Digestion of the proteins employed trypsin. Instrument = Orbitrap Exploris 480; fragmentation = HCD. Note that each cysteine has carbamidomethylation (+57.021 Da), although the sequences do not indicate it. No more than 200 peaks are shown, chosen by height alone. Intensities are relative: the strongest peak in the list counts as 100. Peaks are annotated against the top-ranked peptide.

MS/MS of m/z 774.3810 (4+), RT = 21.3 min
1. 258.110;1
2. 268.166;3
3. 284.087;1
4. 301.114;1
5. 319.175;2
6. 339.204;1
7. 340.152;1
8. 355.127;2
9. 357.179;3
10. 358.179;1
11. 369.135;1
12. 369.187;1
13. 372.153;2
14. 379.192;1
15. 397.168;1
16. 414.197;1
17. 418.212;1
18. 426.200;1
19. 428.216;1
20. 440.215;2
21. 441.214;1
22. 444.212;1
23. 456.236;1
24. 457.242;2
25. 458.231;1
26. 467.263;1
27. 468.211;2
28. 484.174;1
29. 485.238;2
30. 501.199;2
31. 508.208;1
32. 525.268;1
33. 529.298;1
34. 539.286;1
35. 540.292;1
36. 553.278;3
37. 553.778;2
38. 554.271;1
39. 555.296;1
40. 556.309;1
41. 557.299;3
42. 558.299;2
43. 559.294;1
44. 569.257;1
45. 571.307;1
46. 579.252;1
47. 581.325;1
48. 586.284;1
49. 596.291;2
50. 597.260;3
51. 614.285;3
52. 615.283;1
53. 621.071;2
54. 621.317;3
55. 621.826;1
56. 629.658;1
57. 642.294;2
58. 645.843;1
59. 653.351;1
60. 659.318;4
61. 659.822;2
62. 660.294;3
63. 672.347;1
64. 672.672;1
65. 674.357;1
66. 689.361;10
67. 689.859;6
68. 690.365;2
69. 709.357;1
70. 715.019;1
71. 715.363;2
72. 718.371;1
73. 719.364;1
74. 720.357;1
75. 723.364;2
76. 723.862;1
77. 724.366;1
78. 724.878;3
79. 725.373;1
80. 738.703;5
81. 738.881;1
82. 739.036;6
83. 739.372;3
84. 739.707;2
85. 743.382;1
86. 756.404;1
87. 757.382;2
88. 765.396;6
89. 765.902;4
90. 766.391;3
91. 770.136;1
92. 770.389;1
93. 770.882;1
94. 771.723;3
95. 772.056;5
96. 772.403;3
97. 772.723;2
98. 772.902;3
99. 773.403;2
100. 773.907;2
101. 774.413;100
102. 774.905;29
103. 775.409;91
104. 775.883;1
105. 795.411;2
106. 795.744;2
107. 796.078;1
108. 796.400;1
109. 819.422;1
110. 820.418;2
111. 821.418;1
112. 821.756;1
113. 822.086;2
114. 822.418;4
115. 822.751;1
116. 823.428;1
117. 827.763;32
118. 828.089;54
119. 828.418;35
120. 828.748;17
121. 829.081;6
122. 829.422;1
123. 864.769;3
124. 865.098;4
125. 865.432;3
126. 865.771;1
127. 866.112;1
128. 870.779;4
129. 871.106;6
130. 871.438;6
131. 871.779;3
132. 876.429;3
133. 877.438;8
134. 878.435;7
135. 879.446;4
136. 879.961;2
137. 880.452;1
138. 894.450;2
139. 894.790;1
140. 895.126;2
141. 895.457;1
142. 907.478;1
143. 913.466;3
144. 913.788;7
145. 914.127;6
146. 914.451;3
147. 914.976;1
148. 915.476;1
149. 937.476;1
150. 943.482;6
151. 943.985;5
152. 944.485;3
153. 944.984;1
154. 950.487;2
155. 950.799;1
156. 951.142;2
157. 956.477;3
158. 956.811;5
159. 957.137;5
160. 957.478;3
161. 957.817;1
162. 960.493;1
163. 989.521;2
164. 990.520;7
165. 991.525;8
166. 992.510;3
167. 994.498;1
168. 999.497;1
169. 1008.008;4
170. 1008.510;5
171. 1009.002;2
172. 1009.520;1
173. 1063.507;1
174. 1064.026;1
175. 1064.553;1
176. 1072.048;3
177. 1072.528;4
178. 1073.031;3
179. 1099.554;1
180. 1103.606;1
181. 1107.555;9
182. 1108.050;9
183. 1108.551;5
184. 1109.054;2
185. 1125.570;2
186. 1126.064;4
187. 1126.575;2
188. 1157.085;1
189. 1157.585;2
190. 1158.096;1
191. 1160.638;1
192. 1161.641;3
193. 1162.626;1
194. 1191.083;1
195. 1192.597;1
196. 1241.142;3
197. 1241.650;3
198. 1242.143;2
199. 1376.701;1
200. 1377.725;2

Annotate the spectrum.
418.212 y4 | 553.278 y10^2 | 369.187 y10^3 | 659.318 y12^2 +PD | 723.364 y13^2 +K | 822.418 y15^2 +VV | 914.976 y17^2 +AN | 943.482 y18^2 +G | 1008.008 y19^2 +E | 672.347 y19^3 | 1072.048 y20^2 +Q | 715.019 y20^3 | 1107.555 y21^2 +A | 738.703 y21^3 | 1157.085 y22^2 +V | 771.723 y22^3 | 1192.597 y23^2 +A | 795.411 y23^3 | 1241.142 y24^2 +P | 827.763 y24^3 | 870.779 y25^3 +E | 894.450 y26^3 +A | 913.466 y27^3 +G | 956.477 y28^3 +E | 994.498 y29^3 +N | 357.179 b3 +LNE | 414.197 b4 +G | 485.238 b5 +A | 614.285 b6 +E | 999.497 y19-17^2 | 340.152 b3-17 | 397.168 b4-17 | 468.211 b5-17 | 597.260 b6-17 | 1063.507 b11-17 | 457.242 a5 | 586.284 a6 | 770.136 precursor-17^4 | 258.110 int. EGA | 268.166 int. PAV | 301.114 int. NEG | 339.204 int. PAVA | 372.153 int. NEGA | 428.216 int. VAQE | 467.263 int. PAVAQ | 358.179 b3+i | 553.778 y10^2+i | 615.283 b6+i | 659.822 y12^2+i | 723.862 y13^2+i | 724.366 y13^2+2i | 739.036 y21^3+i | 739.372 y21^3+2i | 739.707 y21^3+3i | 770.389 precursor-17^4+i | 772.056 y22^3+i | 795.744 y23^3+i | 796.078 y23^3+2i | 871.106 y25^3+i | 871.438 y25^3+2i | 871.779 y25^3+3i | 894.790 y26^3+i | 895.126 y26^3+2i | 895.457 y26^3+3i | 915.476 y17^2+i | 943.985 y18^2+i | 944.485 y18^2+2i | 944.984 y18^2+3i | 956.811 y28^3+i | 957.137 y28^3+2i | 957.478 y28^3+3i | 1008.510 y19^2+i | 1108.050 y21^2+i | 1108.551 y21^2+2i | 1109.054 y21^2+3i | 1157.585 y22^2+i | 1158.096 y22^2+2i | 1241.650 y24^2+i | 1242.143 y24^2+2i

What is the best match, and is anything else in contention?
LNEGAEPAVAQEGANVVKPDSARPFEADGR (probable)
Probable co-eluting peptide: VASEGIIGTYVHSGR/2 at m/z 773.41, with 319.175 y3 | 444.212 b5 | 456.236 y4 | 557.299 b6 | 718.371 y6 | 989.521 y9